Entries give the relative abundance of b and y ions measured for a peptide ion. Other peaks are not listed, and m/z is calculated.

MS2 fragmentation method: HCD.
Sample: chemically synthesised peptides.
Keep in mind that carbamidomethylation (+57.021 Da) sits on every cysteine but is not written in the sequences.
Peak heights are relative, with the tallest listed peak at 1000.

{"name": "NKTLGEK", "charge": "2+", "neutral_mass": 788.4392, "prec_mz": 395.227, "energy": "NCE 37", "peaks": {"147.113": [1000, "y1"], "243.145": [180, "b2"], "276.155": [290, "y2"], "333.177": [860, "y3"], "344.193": [60, "b3"], "446.261": [500, "y4"], "547.309": [580, "y5"], "675.404": [110, "y6"]}}

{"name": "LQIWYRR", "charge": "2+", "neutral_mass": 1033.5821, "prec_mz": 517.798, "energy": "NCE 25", "peaks": {"175.119": [590, "y1"], "242.150": [1000, "b2"], "331.220": [30, "y2"], "340.685": [40, "y4++"], "355.234": [240, "b3"], "397.227": [270, "y5++"], "461.256": [270, "y6++"], "494.283": [140, "y3"], "680.363": [250, "y4"], "793.447": [330, "y5"], "860.478": [460, "b6"]}}

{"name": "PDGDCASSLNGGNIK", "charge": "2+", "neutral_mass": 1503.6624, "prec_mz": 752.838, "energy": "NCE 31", "peaks": {"147.113": [410, "y1"], "213.087": [650, "b2"], "260.197": [170, "y2"], "270.108": [330, "b3"], "374.240": [110, "y3"], "385.135": [930, "b4"], "431.261": [110, "y4"], "488.283": [430, "y5"], "545.166": [180, "b5"], "602.326": [480, "y6"], "616.203": [210, "b6"], "703.235": [190, "b7"], "715.410": [260, "y7"], "802.442": [550, "y8"], "889.474": [1000, "y9"], "903.351": [110, "b9"], "960.511": [510, "y10"], "1120.542": [490, "y11"], "1235.568": [120, "y12"], "1245.480": [150, "b13"], "1292.590": [490, "y13"], "1407.617": [390, "y14"]}}

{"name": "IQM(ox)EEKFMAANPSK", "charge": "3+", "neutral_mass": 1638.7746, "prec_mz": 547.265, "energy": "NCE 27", "peaks": {"147.113": [130, "y1"], "234.145": [40, "y2"], "242.150": [270, "b2"], "331.198": [140, "y3"], "359.681": [20, "y7++"], "389.185": [60, "b3"], "433.215": [70, "y8++"], "445.241": [60, "y4"], "461.721": [60, "b7++"], "516.278": [130, "y5"], "518.228": [40, "b4"], "527.241": [30, "b8++"], "561.784": [60, "y10++"], "562.759": [40, "b9++"], "587.315": [380, "y6"], "626.306": [110, "y11++"], "647.271": [70, "b5"], "699.823": [1000, "y12++"], "718.355": [260, "y7"], "747.342": [30, "b13++"], "763.853": [450, "y13++"], "775.365": [50, "b6"], "865.424": [190, "y8"], "922.434": [180, "b7"], "993.519": [60, "y9"]}}

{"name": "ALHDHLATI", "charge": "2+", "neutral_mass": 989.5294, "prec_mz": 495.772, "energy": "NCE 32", "peaks": {"132.102": [730, "y1"], "233.150": [790, "y2"], "287.640": [230, "b5++"], "344.182": [670, "b6++"], "379.701": [430, "b7++"], "437.214": [390, "b4"], "574.273": [1000, "b5"], "687.357": [550, "b6"], "758.394": [330, "b7"], "806.416": [260, "y7"]}}

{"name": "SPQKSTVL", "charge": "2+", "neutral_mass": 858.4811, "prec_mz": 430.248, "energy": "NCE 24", "peaks": {"132.102": [1000, "y1"], "185.092": [160, "b2"], "231.170": [160, "y2"], "313.151": [40, "b3"], "315.166": [110, "b6++"], "338.205": [40, "y6++"], "364.701": [380, "b7++"], "386.732": [870, "y7++"], "528.278": [50, "b5"], "547.345": [180, "y5"], "629.325": [430, "b6"], "675.404": [350, "y6"], "728.394": [970, "b7"], "772.456": [60, "y7"]}}

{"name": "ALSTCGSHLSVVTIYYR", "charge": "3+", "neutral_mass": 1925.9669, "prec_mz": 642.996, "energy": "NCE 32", "peaks": {"175.119": [130, "y1"], "185.128": [450, "b2"], "272.160": [60, "b3"], "307.668": [10, "y4++"], "338.182": [100, "y2"], "501.246": [370, "y3"], "507.737": [30, "b10++"], "614.330": [270, "y4"], "625.848": [130, "y10++"], "669.364": [20, "y11++"], "697.875": [80, "y12++"], "715.377": [630, "y5"], "777.890": [290, "y13++"], "814.446": [420, "y6"], "828.414": [240, "y14++"], "871.930": [1000, "y15++"], "876.935": [30, "b16++"], "913.514": [220, "y7"], "927.435": [20, "b9"], "928.472": [40, "y16++"], "1000.546": [820, "y8"], "1014.467": [60, "b10"], "1113.630": [370, "y9"], "1250.689": [90, "y10"], "1337.721": [30, "y11"], "1394.743": [70, "y12"]}}

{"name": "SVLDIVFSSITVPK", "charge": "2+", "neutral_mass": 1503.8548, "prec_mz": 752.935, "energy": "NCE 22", "peaks": {"147.113": [70, "y1"], "187.108": [260, "b2"], "244.166": [1000, "y2"], "300.192": [100, "b3"], "343.234": [160, "y3"], "415.219": [370, "b4"], "444.282": [90, "y4"], "528.303": [330, "b5"], "545.829": [20, "y10++"], "557.366": [60, "y5"], "603.342": [20, "y11++"], "627.371": [190, "b6"], "644.398": [160, "y6"], "659.884": [70, "y12++"], "731.430": [340, "y7"], "774.440": [70, "b7"], "861.472": [70, "b8"], "878.498": [930, "y8"], "948.504": [20, "b9"], "977.567": [900, "y9"], "1061.588": [20, "b10"], "1090.651": [210, "y10"], "1162.635": [70, "b11"], "1205.678": [300, "y11"], "1261.704": [20, "b12"], "1318.762": [210, "y12"]}}

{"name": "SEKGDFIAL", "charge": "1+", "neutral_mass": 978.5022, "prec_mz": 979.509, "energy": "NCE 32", "peaks": {"217.082": [100, "b2"], "345.177": [70, "b3"], "402.198": [240, "b4"], "517.225": [880, "b5"], "664.294": [1000, "b6"], "763.435": [350, "y7"], "777.378": [960, "b7"], "848.415": [320, "b8"]}}

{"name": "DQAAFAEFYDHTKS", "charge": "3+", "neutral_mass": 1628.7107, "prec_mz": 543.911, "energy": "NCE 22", "peaks": {"234.145": [10, "y2"], "244.093": [460, "b2"], "315.130": [160, "b3"], "335.193": [20, "y3"], "386.167": [50, "b4"], "449.209": [40, "y7++"], "472.251": [20, "y4"], "513.730": [40, "y8++"], "533.235": [10, "b5"], "549.249": [170, "y9++"], "587.278": [30, "y5"], "622.783": [370, "y10++"], "658.301": [440, "y11++"], "693.820": [1000, "y12++"], "733.315": [10, "b7"], "750.342": [40, "y6"], "897.410": [40, "y7"], "1026.453": [30, "y8"], "1097.490": [20, "y9"]}}

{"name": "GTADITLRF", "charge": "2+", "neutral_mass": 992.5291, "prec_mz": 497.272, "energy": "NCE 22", "peaks": {"159.076": [350, "b2"], "166.086": [460, "y1"], "230.114": [30, "b3"], "322.187": [140, "y2"], "325.205": [40, "y5++"], "345.140": [290, "b4"], "414.732": [170, "b8++"], "418.237": [180, "y7++"], "435.271": [220, "y3"], "458.225": [270, "b5"], "468.761": [50, "y8++"], "536.319": [1000, "y4"], "559.272": [50, "b6"], "649.403": [460, "y5"], "672.356": [30, "b7"], "764.430": [690, "y6"], "828.457": [220, "b8"], "835.467": [720, "y7"]}}

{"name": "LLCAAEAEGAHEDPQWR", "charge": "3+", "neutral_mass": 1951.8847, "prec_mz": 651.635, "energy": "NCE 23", "peaks": {"227.175": [190, "b2"], "387.206": [90, "b3"], "458.243": [30, "b4"], "529.280": [20, "b5"], "548.252": [30, "y9++"], "586.310": [110, "y4"], "612.773": [20, "y10++"], "648.292": [80, "y11++"], "684.298": [20, "b13++"], "701.337": [10, "y5"], "712.813": [100, "y12++"], "748.332": [250, "y13++"], "783.850": [330, "y14++"], "830.379": [20, "y6"], "863.866": [1000, "y15++"], "920.408": [60, "y16++"], "967.438": [20, "y7"], "1095.497": [10, "y9"]}}